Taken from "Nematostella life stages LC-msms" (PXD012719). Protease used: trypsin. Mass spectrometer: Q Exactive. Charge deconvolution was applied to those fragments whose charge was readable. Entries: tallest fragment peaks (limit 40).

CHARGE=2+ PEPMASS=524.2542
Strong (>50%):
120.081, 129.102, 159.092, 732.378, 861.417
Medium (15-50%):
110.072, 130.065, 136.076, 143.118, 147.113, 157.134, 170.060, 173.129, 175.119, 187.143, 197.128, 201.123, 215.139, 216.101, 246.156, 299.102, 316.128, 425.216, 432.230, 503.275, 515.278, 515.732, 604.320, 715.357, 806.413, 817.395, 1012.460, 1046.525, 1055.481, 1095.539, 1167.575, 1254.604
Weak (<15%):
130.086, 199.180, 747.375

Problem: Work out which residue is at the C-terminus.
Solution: Arginine, i.e. R.

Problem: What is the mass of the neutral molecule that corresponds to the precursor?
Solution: 1046.494 Da, where the mass equals 2 times (m/z − 1.00728).

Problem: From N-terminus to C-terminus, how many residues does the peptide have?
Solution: A total of 8 residues.

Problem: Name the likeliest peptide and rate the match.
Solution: WEQTAWAR - confident

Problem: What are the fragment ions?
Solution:
ion	m/z
y6	732.378
Imm-W	159.092
y7	861.417
y5	604.320
y1	175.119
y3	432.230
b2	316.128
y4	503.275
precursor-NH3²⁺	515.732
y2	246.156
y6-NH3	715.357

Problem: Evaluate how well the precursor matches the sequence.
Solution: The deviation from the calculated m/z of 524.2540 is +0.4 ppm.

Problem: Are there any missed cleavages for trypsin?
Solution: The peptide contains none.